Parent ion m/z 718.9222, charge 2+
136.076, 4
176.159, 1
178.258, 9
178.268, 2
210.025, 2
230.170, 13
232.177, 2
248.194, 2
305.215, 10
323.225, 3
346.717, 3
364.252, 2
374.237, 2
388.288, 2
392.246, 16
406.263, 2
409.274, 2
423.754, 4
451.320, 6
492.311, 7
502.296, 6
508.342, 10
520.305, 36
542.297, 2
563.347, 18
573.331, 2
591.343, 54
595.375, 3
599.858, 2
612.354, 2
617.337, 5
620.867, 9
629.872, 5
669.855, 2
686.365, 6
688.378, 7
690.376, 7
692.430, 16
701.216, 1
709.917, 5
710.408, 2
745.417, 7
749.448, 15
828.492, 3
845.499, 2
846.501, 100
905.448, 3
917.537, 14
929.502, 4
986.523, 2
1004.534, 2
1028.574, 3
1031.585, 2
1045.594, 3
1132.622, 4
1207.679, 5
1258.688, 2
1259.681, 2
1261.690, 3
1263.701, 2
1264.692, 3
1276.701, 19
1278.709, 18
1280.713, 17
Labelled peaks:
451.320,y1
508.342,y2
595.375,y3
692.430,y4
346.717,y4++
749.448,y5
846.501,y6
423.754,y6++
917.537,y7
1045.594,y8
392.246,b1
520.305,b2
591.343,b3
745.417,b5
929.502,b7
986.523,b8
828.492,y6-H2O
1028.574,y8-NH3
502.296,b2-H2O
573.331,b3-H2O
364.252,a1
492.311,a2
563.347,a3
709.917,parent-H2O++
710.408,parent-NH3++
305.215,cleaved tag
Assignment: (+304.21)-SQAPGPSGK(+304.21) - confident, 99%
Mods: a TMTpro tag on the N-terminus and a TMTpro tag on K9 | Mass error: +1.3 ppm | Explained intensity: 67% | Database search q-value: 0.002 | Source protein: Hydroxyacid-oxoacid transhydrogenase, mitochondrial (Adhfe1, Q8R0N6) | Location: 31-39 | Organism: Mus musculus | Neutral mass: 1435.830 Da | Termini: one end was not made by the enzyme | Stretches of unproven order: none

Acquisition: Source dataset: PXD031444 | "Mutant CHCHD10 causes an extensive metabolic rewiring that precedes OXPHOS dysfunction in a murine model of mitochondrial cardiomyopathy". Sampled organism(s): Mus musculus. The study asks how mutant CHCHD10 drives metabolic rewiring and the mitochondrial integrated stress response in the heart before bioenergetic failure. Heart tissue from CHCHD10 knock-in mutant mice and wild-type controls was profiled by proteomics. The sample: material: heart. The proteins had been digested by trypsin. These are HCD spectra acquired on Orbitrap Fusion Lumos.